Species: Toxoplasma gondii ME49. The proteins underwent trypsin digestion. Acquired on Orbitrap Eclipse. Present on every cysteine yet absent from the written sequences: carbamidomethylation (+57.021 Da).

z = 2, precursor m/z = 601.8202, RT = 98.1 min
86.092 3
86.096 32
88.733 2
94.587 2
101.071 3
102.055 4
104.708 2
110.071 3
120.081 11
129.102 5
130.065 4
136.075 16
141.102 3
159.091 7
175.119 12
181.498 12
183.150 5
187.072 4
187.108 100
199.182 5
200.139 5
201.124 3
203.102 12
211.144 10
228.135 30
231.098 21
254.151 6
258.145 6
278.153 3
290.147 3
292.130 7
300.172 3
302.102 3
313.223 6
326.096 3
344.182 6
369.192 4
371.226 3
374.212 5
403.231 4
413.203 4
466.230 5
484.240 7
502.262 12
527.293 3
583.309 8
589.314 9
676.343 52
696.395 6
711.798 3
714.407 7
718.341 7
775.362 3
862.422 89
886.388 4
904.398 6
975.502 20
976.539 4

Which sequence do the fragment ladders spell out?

Precursor m/z 601.8202, charge 2+, neutral mass 1201.626 Da.

Series: y; read from: C-terminus; start: water plus a proton (19.018):
y1 175.119: +156.101 = R
y2 290.147: +115.028 = D
y3 403.231: +113.084 = L/I
y4 589.314: +186.083 = W
y5 676.343: +87.029 = S
y6 862.422: +186.079 = W
y7 975.502: +113.080 = L/I
From: last y ion; to: whole peptide (MH+); difference: 227.13 = perhaps A + R, or L/I + N, or Q + V (order unknown)

What the steps support is (227.13 Da)LWSWLDR; they leave the rest open. L = Leu or Ile.

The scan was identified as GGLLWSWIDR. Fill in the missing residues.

227.13: GGL, 227.127 by calculation
Calculated mass 1201.624 Da; observed 1201.626 Da.

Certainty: confident, 99%
Assignments: Imm-L/I (86.096), Imm-W (159.091), y1 (175.119), a3 (200.139), b3 (228.135), y2 (290.147), internal LW (300.172), y3 (403.231), y4 (589.314), y5 (676.343), y6 (862.422), y7 (975.502)